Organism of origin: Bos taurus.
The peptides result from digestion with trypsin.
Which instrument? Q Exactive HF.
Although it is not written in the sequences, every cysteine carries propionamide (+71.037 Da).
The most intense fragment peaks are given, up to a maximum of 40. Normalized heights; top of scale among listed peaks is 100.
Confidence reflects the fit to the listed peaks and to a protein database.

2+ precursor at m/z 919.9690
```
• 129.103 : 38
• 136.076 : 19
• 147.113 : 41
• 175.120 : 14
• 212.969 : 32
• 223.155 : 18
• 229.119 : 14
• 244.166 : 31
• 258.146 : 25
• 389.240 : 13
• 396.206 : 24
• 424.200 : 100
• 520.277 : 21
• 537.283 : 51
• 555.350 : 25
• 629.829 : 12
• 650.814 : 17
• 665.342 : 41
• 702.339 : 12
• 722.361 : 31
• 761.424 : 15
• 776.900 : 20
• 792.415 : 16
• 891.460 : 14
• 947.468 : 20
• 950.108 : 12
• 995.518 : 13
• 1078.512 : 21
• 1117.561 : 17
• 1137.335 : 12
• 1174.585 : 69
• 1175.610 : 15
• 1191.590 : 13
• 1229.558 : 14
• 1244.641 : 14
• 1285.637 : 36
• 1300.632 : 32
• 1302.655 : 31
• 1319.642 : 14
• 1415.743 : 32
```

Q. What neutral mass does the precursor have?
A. The value is 1837.923 Da, the product of (m/z − 1.00728) and 2.

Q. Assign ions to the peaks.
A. 147.113 [y1], 389.240 [y3], 520.277 [y4], 761.424 [y6], 1117.561 [y9], 1174.585 [y10], 1302.655 [y11], 1415.743 [y12], 776.900 [y13++], 424.200 [b3], 537.283 [b4], 665.342 [b5], 722.361 [b6], 947.468 [b8], 1078.512 [b9], 1191.590 [b10], 1319.642 [b11], 129.103 [y1-H2O], 258.146 [y2-H2O], 1285.637 [y11-NH3], 396.206 [a3]

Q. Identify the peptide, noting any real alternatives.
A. [Acetyl]-MLHLQGPQMLQMLEK 0.99

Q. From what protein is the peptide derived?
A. Glycine N-acyltransferase-like protein (LOC518623, F1MXS3), residues 1 to 15 (not unique: other genes encoding it, 1).